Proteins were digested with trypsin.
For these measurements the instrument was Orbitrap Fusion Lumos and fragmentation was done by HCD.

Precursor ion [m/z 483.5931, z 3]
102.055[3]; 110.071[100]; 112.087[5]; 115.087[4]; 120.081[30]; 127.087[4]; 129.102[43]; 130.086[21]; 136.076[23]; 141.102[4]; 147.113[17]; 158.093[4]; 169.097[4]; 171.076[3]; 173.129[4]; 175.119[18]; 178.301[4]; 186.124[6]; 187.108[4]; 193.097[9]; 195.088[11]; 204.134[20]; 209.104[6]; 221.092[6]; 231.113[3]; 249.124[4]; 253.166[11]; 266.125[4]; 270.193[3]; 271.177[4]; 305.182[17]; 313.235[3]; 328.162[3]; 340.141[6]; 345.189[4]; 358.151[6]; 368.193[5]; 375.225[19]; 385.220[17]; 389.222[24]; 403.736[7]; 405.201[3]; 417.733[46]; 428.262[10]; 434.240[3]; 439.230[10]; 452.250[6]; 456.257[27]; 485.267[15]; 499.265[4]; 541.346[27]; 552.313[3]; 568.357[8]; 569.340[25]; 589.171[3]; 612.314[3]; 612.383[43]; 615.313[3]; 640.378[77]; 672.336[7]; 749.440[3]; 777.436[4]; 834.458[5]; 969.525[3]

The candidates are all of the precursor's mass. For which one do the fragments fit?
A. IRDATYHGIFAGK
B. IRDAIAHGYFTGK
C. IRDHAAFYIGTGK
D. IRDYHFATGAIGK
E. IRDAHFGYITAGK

B fits best. Looking at matched b and y ions, we get 5 for A, 17 for B, 5 for C, 4 for D and 5 for E.

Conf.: near certain
What each peak is: 110.07 immonium H, 640.38 b(6), 417.73 b(8)++, 129.10 y(1)-H2O, 612.38 a(6), 120.08 immonium F, 541.35 a(5), 456.26 b(4), 569.34 b(5), 389.22 b(7)++, 136.08 immonium Y, 130.09 y(1)-NH3, 204.13 y(2), 147.11 y(1), 385.22 b(3), 305.18 y(3), 253.17 b(2)-NH3, 195.09 int HG, 439.23 b(4)-NH3, 428.26 a(4), 193.10 int GY-CO, 672.34 y(6), 452.25 y(4), 358.15 int HGY, 186.12 y(2)-H2O, 221.09 int GY, 209.10 int AH, 368.19 b(3)-NH3, 112.09 immonium R-NH3, 834.46 b(8), 266.13 int AHG, 127.09 b(2)-NH3++, 777.44 b(7), 249.12 int FT, 187.11 y(2)-NH3, 499.27 b(9)++, 270.19 b(2), 405.20 y(7)++, 749.44 a(7), 552.31 b(5)-NH3, 615.31 y(5), 231.11 int FT-H2O, 434.24 y(4)-H2O